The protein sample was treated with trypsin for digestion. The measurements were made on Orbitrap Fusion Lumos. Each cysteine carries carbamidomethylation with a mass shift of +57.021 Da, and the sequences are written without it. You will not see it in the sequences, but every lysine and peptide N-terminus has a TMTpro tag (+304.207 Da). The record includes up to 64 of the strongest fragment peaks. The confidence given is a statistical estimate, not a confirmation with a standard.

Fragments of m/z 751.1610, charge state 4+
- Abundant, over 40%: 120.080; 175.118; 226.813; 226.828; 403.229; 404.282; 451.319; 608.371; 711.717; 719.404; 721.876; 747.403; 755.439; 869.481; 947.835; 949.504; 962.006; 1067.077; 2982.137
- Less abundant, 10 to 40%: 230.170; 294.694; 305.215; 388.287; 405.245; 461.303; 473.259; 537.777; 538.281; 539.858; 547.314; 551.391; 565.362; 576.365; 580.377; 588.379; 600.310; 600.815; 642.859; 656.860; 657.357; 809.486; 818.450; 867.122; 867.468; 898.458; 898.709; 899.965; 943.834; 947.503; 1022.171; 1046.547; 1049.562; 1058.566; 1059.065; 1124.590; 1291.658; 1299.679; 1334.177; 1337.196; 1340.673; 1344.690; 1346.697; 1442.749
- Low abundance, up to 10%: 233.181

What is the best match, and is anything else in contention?
VGFFNPIASEKEEGTRLDLDR [99%]

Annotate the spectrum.
imm(F): 120.080
y_1: 175.118
cleaved tag: 305.215
y_3: 403.229
b_1: 404.282
b_2: 461.303
y_8++: 473.259
y_9++: 537.777
y_9++ 13C: 538.281
a_3: 580.377
b_3: 608.371
y_16+++: 711.717
b_4: 755.439
y_11++: 818.450
b_5: 869.481
b_6-NH3: 949.504
y_14++: 962.006
y_16-NH3++: 1058.566
y_16-NH3++ 13C: 1059.065
y_16++: 1067.077
y_20++: 1299.679

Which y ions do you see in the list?
y1, y3, y8, y9, y11, y14, y16 and y20.

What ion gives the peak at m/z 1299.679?
Identity of m/z 1299.679: y_20++ - the last 20 residues (GFFNPIASEKEEGTRLDLDR), charge 2+.